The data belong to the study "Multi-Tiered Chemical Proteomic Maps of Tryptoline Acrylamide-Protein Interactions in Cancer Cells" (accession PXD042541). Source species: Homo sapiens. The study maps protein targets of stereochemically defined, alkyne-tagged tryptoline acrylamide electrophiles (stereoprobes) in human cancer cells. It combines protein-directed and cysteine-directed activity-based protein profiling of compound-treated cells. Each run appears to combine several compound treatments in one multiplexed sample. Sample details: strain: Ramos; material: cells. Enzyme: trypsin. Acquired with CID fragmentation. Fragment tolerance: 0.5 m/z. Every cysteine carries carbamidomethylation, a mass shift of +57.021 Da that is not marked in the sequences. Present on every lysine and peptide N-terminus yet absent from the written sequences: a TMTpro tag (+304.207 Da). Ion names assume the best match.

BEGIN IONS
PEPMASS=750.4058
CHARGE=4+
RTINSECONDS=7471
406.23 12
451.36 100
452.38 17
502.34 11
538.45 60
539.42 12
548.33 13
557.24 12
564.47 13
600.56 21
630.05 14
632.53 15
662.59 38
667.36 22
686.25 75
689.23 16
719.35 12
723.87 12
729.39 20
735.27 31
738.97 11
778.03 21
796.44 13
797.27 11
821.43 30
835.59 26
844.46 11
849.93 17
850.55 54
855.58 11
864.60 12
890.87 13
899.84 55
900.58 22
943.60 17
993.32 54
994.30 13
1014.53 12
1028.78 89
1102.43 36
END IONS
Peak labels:
m/z 451.36: y1+
m/z 538.45: y2+
m/z 667.36: y3+
m/z 796.44: y4+
m/z 943.60: y5+
m/z 1014.53: y6+
m/z 850.55: b5+
m/z 835.59: b9++
m/z 899.84: b10++
m/z 993.32: b11++
m/z 1028.78: b12++
m/z 1102.43: b13++
m/z 452.38: y1+ isotope
m/z 539.42: y2+ isotope
Peptide: LFLDGEEEKEWAFEESK
Estimated confidence: high, 99%
Modified residues: only the fixed ones | Precursor error: +4.9 ppm | Share of listed intensity explained: 54% | Bond coverage: 9 of 16 | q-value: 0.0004 | Source protein: L-aminoadipate-semialdehyde dehydrogenase-phosphopantetheinyl transferase (AASDHPPT, Q9NRN7) | Protein positions: 218-234 | Species: Homo sapiens | Precursor neutral mass: 2997.594 Da | Residues the ladder does not order: L1-G5, E6-K9